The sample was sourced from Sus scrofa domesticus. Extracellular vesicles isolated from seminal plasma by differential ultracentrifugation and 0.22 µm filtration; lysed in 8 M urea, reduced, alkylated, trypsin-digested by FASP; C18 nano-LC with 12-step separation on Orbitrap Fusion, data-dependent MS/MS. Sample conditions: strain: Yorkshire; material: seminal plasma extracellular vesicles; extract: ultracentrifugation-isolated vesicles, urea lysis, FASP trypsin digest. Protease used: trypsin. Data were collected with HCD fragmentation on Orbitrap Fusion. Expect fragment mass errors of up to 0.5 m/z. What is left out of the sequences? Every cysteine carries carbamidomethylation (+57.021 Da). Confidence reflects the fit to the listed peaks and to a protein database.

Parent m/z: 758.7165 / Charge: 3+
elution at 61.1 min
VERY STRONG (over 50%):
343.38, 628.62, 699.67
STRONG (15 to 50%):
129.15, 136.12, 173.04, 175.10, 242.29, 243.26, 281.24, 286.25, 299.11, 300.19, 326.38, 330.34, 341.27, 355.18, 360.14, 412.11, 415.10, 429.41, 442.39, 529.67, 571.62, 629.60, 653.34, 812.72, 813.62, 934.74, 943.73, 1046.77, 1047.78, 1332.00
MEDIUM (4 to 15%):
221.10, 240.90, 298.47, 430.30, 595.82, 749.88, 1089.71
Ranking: {"TALPTSGSSTGELEMLAGEVPAR": "99%"}
Theoretical neutral mass: 2273.1209 Da; Matched intensity: 44%
Annotation: 175.10 -> y1+, 326.38 -> y3-NH3+, 343.38 -> y3+, 442.39 -> y4+, 571.62 -> y5+ or b6+, 628.62 -> y6+ or b7+, 699.67 -> y7+, 812.72 -> y8+, 813.62 -> y8+ isotope, 943.73 -> y9+, 1089.71 -> b12+, 1332.00 -> b14+